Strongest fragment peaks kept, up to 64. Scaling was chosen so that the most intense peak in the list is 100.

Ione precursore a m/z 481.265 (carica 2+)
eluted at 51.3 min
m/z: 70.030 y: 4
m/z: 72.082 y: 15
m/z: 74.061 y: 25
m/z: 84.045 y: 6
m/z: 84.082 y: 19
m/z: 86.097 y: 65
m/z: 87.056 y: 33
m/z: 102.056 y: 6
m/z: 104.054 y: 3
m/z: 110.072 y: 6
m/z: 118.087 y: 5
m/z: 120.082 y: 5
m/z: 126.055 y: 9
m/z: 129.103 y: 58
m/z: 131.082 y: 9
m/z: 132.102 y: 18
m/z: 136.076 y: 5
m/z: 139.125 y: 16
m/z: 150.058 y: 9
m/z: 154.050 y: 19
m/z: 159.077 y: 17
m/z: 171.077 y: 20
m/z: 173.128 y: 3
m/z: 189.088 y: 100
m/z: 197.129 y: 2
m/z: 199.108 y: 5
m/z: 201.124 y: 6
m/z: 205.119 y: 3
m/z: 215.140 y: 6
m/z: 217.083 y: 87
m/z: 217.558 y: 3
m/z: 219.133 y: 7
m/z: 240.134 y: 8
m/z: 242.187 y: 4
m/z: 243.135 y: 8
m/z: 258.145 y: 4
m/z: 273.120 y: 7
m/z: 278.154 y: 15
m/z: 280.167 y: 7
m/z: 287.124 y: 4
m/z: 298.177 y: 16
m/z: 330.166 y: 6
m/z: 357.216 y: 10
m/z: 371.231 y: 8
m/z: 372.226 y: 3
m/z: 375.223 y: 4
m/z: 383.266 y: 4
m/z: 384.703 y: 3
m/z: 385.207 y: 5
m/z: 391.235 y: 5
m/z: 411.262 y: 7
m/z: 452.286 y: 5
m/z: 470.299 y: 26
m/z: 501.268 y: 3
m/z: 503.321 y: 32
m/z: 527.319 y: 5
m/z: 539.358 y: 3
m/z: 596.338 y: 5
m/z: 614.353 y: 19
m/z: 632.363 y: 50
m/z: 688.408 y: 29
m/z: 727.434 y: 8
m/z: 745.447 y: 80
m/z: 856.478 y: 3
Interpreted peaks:
189.088,a2
217.083,b2
745.447,y7
86.097,imm(L/I)
632.363,y6
503.321,y5
470.299,LEKV internal
84.082,imm(K-NH3)
614.353,y6-H2O
132.102,y1
72.082,imm(V)
357.216,y4-H2O
243.135,EL internal
371.231,LEK internal
727.434,y7-H2O
219.133,y2
215.140,EL-CO internal
102.056,imm(E)
330.166,b3
201.124,y2-H2O
84.045,imm(E-H2O)
258.145,y3-H2O
375.223,y4
372.226,KVGS internal
856.478,y8-H2O
Peptide call: SELEKVGSI - confident, 99%
PTMs: none; Chemical formula: C41H72N10O16; Calculated mass: 960.5128 Da; Intensity explained: 60%; Organism: Homo sapiens; Observed mass: 960.515 Da; Residues whose order the peaks leave open: S1-E2, V6-G7

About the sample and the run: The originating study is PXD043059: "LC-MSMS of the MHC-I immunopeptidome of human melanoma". Taxonomy: Homo sapiens. Sample conditions: extract: MHC class I immunoprecipitated peptides. The peptides went into the measurement without being digested by a protease. Instrument of acquisition: orbitrap.